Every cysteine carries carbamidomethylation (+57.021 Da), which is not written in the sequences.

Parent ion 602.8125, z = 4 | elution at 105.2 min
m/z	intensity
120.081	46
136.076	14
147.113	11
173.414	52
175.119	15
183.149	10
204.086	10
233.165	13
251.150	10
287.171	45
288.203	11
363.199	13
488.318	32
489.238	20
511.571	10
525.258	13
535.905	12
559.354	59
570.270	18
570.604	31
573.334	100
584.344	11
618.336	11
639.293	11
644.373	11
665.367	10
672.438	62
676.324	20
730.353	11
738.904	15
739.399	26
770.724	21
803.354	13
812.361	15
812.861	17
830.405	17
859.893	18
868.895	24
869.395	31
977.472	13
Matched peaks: y1 (175.119); y2 (288.203); y4 (488.318); y5 (559.354); b11^2 (639.293); y6 (672.438); b14-18^2 (803.354); b14^2 (812.361); b14^2 iso1 (812.861); b15-18^2 (859.893); b15^2 (868.895); b15^2 iso1 (869.395)
Suggested sequence: VGTTEKEHEEHVCSILASLLR 0.90
Modifications: only the fixed ones | Elemental formula: C102H170N30O35S | Monoisotopic mass: 2407.2166 Da | Mass error: +1.8 ppm | Intensity explained: 34% | Backbone bonds with an ion: 7 of 20 | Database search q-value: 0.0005 | Species: Homo sapiens | Measured neutral mass: 2407.221 Da

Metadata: In terms of species, the sample is from Homo sapiens. Peptides were generated by digestion with trypsin. Fragmentation was carried out by HCD, with Orbitrap Fusion as the instrument.